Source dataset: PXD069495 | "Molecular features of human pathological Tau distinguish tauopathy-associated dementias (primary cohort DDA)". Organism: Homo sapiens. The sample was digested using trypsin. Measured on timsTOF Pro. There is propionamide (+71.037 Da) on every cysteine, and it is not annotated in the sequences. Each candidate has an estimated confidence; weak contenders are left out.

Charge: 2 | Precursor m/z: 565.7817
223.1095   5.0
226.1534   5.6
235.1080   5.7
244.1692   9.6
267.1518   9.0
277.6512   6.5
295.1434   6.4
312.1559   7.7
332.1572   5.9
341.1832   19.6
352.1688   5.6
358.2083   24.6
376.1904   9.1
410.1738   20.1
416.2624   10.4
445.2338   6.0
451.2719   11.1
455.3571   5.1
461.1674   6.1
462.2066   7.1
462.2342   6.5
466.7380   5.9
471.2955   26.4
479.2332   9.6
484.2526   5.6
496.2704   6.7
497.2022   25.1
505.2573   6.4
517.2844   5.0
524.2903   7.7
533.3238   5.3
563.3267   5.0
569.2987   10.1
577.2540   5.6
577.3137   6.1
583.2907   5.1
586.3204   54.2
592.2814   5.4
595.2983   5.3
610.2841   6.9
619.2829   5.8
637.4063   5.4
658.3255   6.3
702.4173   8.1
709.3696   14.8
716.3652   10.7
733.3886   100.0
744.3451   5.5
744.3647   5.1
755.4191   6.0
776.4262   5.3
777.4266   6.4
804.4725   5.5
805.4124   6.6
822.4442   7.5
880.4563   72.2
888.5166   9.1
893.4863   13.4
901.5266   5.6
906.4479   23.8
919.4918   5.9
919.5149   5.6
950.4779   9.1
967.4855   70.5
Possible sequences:
1. YSFFDLNPK (prob. 99%)
Mods: none | Elemental formula: C55H75N11O15 | Calculated monoisotopic mass: 1129.5444 Da | Mass error: +3.9 ppm | Cleavages seen: 7 of 8 | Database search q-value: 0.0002 | Termini: one end was not made by the enzyme
Peaks accounted for:
mz,ion
223.1095,a2
226.1534,y2-H2O
235.1080,internal-SF
244.1692,y2
267.1518,internal-FF-CO
295.1434,internal-FF
341.1832,y3-NH3
358.2083,y3
376.1904,internal-FDL
410.1738,internal-FFD
471.2955,y4
484.2526,y8^2
497.2022,internal-SFFD
569.2987,y5-NH3
586.3204,y5
716.3652,y6-NH3
733.3886,y6
880.4563,y7
950.4779,y8-NH3
967.4855,y8